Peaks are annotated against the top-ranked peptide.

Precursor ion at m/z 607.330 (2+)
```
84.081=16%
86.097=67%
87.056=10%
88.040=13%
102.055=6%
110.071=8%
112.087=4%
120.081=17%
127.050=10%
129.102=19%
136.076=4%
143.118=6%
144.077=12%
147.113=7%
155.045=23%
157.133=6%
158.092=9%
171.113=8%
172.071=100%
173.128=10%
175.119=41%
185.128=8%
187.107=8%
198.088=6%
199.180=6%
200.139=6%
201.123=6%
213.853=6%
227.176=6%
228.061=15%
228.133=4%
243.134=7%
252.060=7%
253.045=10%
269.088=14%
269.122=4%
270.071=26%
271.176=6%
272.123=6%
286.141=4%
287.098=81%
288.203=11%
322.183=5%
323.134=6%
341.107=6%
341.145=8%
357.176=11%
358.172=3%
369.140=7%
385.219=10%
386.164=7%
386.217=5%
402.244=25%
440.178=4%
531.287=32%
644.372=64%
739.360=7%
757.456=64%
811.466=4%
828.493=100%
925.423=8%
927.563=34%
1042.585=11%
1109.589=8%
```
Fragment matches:
- L/I immonium, 86.097
- a1, 87.056
- D immonium, 88.040
- E immonium, 102.055
- R-NH3 immonium, 112.087
- int(VA-CO), 143.118
- a2, 144.077
- b2-NH3, 155.045
- int(AL-CO), 157.133
- y1-NH3, 158.092
- int(VA), 171.113
- b2, 172.071
- y1, 175.119
- int(AL), 185.128
- int(LL-CO), 199.180
- int(NL-CO), 200.139
- int(LL), 227.176
- int(NL), 228.133
- int(LE), 243.134
- b3-H2O, 269.088
- b3-NH3, 270.071
- y2-NH3, 271.176
- int(GDV), 272.123
- int(DVA), 286.141
- b3, 287.098
- y2, 288.203
- int(LEN), 357.176
- a4, 358.172
- b4-NH3, 369.140
- y3-NH3, 385.219
- b4, 386.164
- y3, 402.244
- b5-NH3, 440.178
- y4, 531.287
- y5, 644.372
- y6, 757.456
- y7-NH3, 811.466
- y7, 828.493
- y8, 927.563
- y9, 1042.585
Sequences that fit:
  NGDVALLENLR, confident, 99%
Source protein: Phosphoglycerate kinase (pgk, A0A1I7NVB5) | Location: 111-121 | Residues whose order the peaks leave open: N1-G2

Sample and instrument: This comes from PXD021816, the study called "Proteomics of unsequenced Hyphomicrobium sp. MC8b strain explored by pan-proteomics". Sample source (organism): Hyphomicrobium sp. MC8b. Experimental condition: strain: MC8b; material: cells; medium: mineral minimal medium; time: exponential phase; genome: PRJEB40967. Proteolysis: trypsin. Analysis was carried out on Q Exactive HF.